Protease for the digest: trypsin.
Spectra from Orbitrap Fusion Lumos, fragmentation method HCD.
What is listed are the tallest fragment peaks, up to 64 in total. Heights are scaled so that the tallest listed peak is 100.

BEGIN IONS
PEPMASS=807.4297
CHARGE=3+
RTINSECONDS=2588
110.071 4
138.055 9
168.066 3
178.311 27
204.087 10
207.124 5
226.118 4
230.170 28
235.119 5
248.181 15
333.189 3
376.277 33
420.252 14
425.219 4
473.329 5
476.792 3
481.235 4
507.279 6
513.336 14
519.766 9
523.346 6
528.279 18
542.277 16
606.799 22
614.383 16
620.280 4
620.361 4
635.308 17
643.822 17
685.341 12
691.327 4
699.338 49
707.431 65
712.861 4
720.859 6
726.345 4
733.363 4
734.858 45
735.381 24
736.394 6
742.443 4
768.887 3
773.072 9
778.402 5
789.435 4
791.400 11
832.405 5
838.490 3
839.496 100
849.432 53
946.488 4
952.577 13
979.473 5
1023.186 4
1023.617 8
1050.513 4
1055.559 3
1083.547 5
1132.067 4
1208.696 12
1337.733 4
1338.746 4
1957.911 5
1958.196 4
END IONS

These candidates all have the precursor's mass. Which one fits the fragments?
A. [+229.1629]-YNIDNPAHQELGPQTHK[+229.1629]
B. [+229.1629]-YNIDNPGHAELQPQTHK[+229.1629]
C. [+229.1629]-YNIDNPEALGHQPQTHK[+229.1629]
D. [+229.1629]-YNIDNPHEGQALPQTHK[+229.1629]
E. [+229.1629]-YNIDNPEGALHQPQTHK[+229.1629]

[+229.1629]-YNIDNPHEGQALPQTHK[+229.1629], candidate D. Tally of matched b and y ions: 12 for A, 12 for B, 12 for C, 22 for D and 12 for E.

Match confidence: near certain
Peak identities: [(376.277, "y1"), (513.336, "y2"), (614.383, "y3"), (742.443, "y4"), (839.496, "y5"), (420.252, "y5(2+)"), (952.577, "y6"), (476.792, "y6(2+)"), (1023.617, "y7"), (1208.696, "y9"), (1337.733, "y10"), (507.279, "b2"), (620.361, "b3"), (849.432, "b5"), (946.488, "b6"), (1083.547, "b7"), (542.277, "b7(2+)"), (606.799, "b8(2+)"), (635.308, "b9(2+)"), (699.338, "b10(2+)"), (734.858, "b11(2+)"), (791.400, "b12(2+)"), (832.405, "b5-NH3"), (726.345, "b11-NH3(2+)"), (207.124, "internal PH-CO"), (226.118, "internal PQ"), (235.119, "internal PH"), (620.280, "internal PHEGQA"), (110.071, "immonium H"), (230.170, "intact tag"), (1338.746, "y10+i")]